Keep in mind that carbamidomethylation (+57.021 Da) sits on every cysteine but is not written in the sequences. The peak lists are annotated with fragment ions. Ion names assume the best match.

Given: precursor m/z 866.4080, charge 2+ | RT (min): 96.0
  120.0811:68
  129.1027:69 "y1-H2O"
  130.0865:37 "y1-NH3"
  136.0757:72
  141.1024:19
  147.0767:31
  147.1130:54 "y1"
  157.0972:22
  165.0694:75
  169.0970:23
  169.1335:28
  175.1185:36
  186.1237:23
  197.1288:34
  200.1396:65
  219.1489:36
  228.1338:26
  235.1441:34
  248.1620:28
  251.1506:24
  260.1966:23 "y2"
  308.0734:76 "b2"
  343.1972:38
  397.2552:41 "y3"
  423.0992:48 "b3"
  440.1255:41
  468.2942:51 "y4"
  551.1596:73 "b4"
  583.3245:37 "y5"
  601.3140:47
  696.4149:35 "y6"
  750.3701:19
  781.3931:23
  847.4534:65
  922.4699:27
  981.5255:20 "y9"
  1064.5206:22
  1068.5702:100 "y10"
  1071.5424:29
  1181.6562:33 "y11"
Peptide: M(+15.99)CDQISDAVLDAHLK [99%]
PTMs: oxidation on M1; Elemental formula: C71H118N20O26S2; Explained intensity: 42%; Cleavages seen: 11 of 14; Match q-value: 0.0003; Order not shown by the fragments: M1-C2, D7-V9

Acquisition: Species listed for the study: Caenorhabditis elegans and Homo sapiens. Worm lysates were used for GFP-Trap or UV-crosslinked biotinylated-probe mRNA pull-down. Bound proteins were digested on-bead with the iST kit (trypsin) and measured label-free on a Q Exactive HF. The proteins were cleaved with trypsin. Instrument: Q Exactive HF; fragmentation: HCD.